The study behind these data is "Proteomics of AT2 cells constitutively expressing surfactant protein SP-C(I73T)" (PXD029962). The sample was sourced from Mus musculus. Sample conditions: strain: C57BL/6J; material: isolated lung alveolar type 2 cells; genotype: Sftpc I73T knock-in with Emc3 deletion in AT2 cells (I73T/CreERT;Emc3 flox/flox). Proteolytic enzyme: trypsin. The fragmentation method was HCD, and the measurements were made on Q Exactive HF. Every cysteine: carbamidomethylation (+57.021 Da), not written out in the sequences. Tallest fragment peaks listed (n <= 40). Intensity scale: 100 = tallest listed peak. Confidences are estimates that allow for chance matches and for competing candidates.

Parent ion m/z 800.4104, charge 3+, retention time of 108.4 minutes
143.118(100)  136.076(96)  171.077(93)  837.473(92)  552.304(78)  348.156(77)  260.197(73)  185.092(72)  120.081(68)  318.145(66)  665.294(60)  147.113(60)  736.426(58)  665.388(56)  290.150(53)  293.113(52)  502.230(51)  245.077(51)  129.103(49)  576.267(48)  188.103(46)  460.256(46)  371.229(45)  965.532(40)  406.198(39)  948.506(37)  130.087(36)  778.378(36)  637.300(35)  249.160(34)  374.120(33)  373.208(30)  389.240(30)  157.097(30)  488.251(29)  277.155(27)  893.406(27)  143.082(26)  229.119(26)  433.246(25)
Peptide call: GLP(ox)GFP(ox)AYLDEELQTALYEIK (0.35)
Observed mass: 2398.209 Da
Ion assignments: 143.118: a2, 136.076: imm Y, 171.077: int(P(ox)G), 837.473: y7, 552.304: y4, 348.156: int(P(ox)AY), 260.197: y2, 185.092: int(P(ox)A), 120.081: imm F, 318.145: int(P(ox)GF), 665.294: int(P(ox)GFP(ox)AY), 147.113: y1, 736.426: y6, 665.388: y5, 293.113: int(YE), 502.230: int(P(ox)GFP(ox)A), 245.077: int(DE), 129.103: y1-H2O, 576.267: int(P(ox)AYLD), 460.256: a5, 371.229: y3-H2O, 965.532: y8, 406.198: int(LYE), 948.506: y8-NH3, 130.087: y1-NH3, 249.160: int(YL-CO), 374.120: int(DEE), 389.240: y3, 157.097: int(P(ox)A-CO), 488.251: b5, 277.155: int(YL), 143.082: int(P(ox)G-CO), 229.119: int(LD)